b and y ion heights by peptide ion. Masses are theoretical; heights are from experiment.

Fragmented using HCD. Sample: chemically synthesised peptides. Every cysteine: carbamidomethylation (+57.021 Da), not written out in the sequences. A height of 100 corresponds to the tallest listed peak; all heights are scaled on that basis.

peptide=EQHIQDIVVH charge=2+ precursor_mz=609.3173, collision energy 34
156.077 / 100 y1
255.145 / 20 y2
258.108 / 2 b2
354.214 / 4 y3
395.167 / 23 b3
467.298 / 3 y4
480.767 / 8 y8++
508.251 / 6 b4
582.325 / 2 y5
636.310 / 1 b5
710.383 / 6 y6
751.337 / 9 b6
823.467 / 5 y7
864.421 / 9 b7
960.526 / 4 y8
963.489 / 6 b8
1062.558 / 3 b9

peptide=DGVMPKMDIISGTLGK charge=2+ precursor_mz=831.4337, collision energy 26
147.113 / 9 y1
204.134 / 17 y2
272.124 / 60 b3
317.218 / 10 y3
403.165 / 12 b4
475.287 / 7 y5
562.320 / 16 y6
594.294 / 3 b11++
630.355 / 100 y12++
673.328 / 2 b13++
675.404 / 6 y7
695.875 / 53 y13++
745.409 / 4 y14++
773.920 / 69 y15++
788.488 / 10 y8
874.380 / 7 b8
903.515 / 9 y9
987.464 / 3 b9
1034.555 / 19 y10
1100.548 / 8 b10
1162.650 / 3 y11
1187.580 / 3 b11
1259.703 / 60 y12
1390.743 / 6 y13

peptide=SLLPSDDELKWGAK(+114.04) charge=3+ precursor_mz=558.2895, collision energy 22
201.123 / 28 b2
261.156 / 3 y1
314.207 / 14 b3
389.214 / 1 y3
575.294 / 2 y4
631.804 / 2 y10++
671.338 / 2 b12++
680.331 / 100 y11++
703.389 / 1 y5
736.873 / 35 y12++

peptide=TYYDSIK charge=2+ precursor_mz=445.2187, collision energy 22
147.113 / 3 y1
265.118 / 24 b2
347.229 / 4 y3
394.695 / 5 y6++
462.256 / 7 y4
625.319 / 100 y5
788.383 / 11 y6

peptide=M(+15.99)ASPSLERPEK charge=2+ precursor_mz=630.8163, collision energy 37
147.113 / 9 y1
219.080 / 2 b2
276.155 / 1 y2
306.112 / 15 b3
373.208 / 6 y3
429.738 / 2 y7++
478.264 / 24 y8++
529.309 / 9 y4
658.352 / 9 y5
771.436 / 11 y6
858.468 / 35 y7
888.424 / 1 b8
955.521 / 100 y8
985.477 / 3 b9

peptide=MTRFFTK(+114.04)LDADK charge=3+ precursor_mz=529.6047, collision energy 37
147.113 / 84 y1
233.095 / 6 b2
262.140 / 67 y2
333.177 / 87 y3
389.197 / 26 b3
448.204 / 99 y4
536.265 / 27 b4
561.288 / 100 y5
677.859 / 16 y10++
683.333 / 45 b5
728.383 / 43 y11++
784.381 / 44 b6
803.426 / 22 y6
904.473 / 9 y7
1026.519 / 7 b7

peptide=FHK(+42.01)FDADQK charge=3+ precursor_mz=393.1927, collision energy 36
147.113 / 20 y1
275.171 / 16 y2
285.135 / 100 b2
390.198 / 11 y3
455.240 / 83 b3
461.235 / 13 y4
576.262 / 7 y5
602.309 / 4 b4
717.336 / 2 b5

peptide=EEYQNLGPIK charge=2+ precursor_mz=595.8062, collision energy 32
147.113 / 34 y1
259.092 / 34 b2
260.197 / 6 y2
357.250 / 38 y3
385.232 / 2 y7++
414.271 / 100 y4
422.156 / 2 b3
466.764 / 8 y8++
527.355 / 33 y5
641.398 / 75 y6
769.457 / 32 y7
932.520 / 47 y8
1061.563 / 2 y9